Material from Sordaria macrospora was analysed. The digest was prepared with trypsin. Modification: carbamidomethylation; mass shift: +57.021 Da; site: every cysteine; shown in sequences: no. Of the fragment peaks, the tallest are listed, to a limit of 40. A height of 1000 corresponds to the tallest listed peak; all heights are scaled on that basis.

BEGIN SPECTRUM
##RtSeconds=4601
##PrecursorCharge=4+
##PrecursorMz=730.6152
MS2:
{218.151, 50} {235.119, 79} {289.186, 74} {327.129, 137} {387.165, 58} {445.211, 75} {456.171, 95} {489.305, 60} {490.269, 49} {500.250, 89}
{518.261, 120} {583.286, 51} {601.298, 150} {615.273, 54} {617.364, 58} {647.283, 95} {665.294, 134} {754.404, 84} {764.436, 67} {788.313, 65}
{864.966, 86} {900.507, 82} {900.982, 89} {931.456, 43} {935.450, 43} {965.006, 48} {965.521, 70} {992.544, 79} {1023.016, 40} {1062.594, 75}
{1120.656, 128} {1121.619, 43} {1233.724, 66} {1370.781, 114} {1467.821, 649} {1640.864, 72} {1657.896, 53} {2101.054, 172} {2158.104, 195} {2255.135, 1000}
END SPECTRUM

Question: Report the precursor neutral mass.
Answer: The calculation (m/z − 1.00728) × 4 returns 2918.432 Da.

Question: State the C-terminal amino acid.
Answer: Lysine (K).

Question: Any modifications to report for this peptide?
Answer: Yes. Modification(s): oxidation on M6 and oxidation to kynurenine on W14.

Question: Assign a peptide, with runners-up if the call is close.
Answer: YGPSLM[Oxidation]PGGDEAAW[Trp->Kynurenin]PHIKDIFQSIAAK
Certainty: 0.90

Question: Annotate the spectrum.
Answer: 218.15 y2, 235.12 int. PH, 289.19 y3, 327.13 int. PGGD, 387.17 b4-H2O, 445.21 int. PSLM[Oxidation], 456.17 int. PGGDE, 489.31 y5, 490.27 a5, 500.25 b5-H2O, 518.26 b5, 601.30 b6-CH4SO, 617.36 y6, 647.28 b6-H2O, 665.29 b6, 764.44 y7, 864.97 y15 2+, 900.51 y16 2+, 965.01 y17 2+, 992.54 y9, 1120.66 y10, 1233.72 y11, 1370.78 y12, 1467.82 y13, 1640.86 y14-NH3, 1657.90 y14, 2101.05 y19, 2158.10 y20, 2255.14 y21

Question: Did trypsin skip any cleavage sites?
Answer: 1, after K18.

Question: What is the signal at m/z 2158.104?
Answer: The peak at m/z 2158.104 belongs to y20, i.e. the last 20 residues (GGDEAAWPHIKDIFQSIAAK), charge 1+.

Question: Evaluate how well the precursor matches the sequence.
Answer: Calc. m/z 730.6141, error +1.5 ppm.

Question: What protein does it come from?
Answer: 6-phosphogluconate dehydrogenase, decarboxylating (SMACR_02832, A0A8S9A005), residues 139 to 165.